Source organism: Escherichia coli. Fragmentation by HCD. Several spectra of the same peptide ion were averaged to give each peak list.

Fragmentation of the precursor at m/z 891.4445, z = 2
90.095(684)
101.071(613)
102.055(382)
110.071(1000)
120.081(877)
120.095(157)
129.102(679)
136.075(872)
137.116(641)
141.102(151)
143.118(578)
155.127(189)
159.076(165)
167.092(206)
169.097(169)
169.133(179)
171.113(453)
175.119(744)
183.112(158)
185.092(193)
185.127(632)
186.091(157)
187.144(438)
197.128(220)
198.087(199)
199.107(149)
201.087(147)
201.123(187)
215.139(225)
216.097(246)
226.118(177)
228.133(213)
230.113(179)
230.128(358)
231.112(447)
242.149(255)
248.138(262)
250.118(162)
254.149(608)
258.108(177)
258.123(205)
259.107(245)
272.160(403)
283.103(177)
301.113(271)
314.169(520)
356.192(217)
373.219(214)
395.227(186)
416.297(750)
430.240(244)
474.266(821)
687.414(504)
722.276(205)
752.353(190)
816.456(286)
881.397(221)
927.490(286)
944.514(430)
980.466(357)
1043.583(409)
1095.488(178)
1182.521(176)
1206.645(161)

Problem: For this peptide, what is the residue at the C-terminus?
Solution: Arginine, R.

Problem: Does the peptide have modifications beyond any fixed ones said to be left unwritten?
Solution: No modification to report.

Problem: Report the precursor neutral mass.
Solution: Applying (m/z − 1.00728) × 2 yields 1780.874 Da.

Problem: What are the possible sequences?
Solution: QFGENYVQEGVDKIR
Match probability: 0.99

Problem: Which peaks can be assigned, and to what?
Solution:
m/z 175.119: y1
m/z 416.297: y3
m/z 687.414: y6
m/z 816.456: y7
m/z 944.514: y8
m/z 1043.583: y9
m/z 1206.645: y10
m/z 927.490: y8-NH3
m/z 258.123: b2-H2O
m/z 259.107: b2-NH3
m/z 722.276: b6-NH3
m/z 101.071: a1
m/z 248.138: a2
m/z 283.103: int GEN-H2O
m/z 301.113: int GEN
m/z 102.055: immonium E
m/z 120.081: immonium F
m/z 136.075: immonium Y

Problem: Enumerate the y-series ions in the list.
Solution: y1, y3, y6, y7, y8, y9 and y10.

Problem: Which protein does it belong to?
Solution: Pyridoxal phosphate homeostasis protein (yggS, P67080), residues 53 to 67.